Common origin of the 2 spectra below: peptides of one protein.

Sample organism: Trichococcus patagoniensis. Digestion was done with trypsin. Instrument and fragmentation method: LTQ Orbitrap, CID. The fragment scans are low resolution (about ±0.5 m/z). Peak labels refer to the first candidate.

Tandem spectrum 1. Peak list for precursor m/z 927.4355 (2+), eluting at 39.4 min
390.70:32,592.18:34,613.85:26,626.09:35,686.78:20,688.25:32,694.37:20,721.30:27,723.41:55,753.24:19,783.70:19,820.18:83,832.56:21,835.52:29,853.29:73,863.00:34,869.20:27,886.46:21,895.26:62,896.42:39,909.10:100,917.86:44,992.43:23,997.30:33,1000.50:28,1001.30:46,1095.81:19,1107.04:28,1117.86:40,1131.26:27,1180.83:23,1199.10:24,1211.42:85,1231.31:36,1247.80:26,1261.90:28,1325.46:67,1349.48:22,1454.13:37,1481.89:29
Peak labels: 592.18 y6, 626.09 b6-NH3, 723.41 y7, 820.18 y15 2+, 835.52 b8-H2O, 853.29 b8, 1000.50 b9, 1001.30 y9, 1131.26 b10, 1211.42 y11, 1325.46 y12, 1349.48 b12
Putative IDs: {"TLGQENPIFMMSDSGAR": 0.99}

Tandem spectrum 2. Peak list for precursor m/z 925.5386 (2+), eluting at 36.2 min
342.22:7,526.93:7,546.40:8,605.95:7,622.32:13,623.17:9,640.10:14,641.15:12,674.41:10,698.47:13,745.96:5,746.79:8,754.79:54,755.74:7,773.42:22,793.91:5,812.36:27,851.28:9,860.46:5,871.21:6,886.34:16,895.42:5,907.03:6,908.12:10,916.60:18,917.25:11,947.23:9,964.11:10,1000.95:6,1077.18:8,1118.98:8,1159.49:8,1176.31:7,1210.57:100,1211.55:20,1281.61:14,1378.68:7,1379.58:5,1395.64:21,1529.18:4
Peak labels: 342.22 b3, 546.40 y4, 605.95 y10 2+, 622.32 b6-H2O, 640.10 b6, 674.41 y5, 698.47 y12 2+, 745.96 y13-H2O 2+, 754.79 y13 2+, 773.42 y6, 812.36 y14 2+, 851.28 b8, 886.34 y7, 916.60 p-H2O 2+, 917.25 p-NH3 2+, 947.23 b9-NH3, 1159.49 b11-NH3, 1210.57 y10, 1211.55 y10 M+1, 1281.61 y11, 1378.68 y12-NH3, 1379.58 y12-NH3 M+1, 1395.64 y12
Putative IDs: {"LLDLNAPNIIVQNEKR": 0.99}

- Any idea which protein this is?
  DNA-directed RNA polymerase subunit beta' (rpoC, A0A2T5IJC0).

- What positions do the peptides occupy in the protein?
  LLDLNAPNIIVQNEKR (271-286), TLGQENPIFMMSDSGAR (719-735).

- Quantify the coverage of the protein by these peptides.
  In residues: 33 of 1214, or 3%.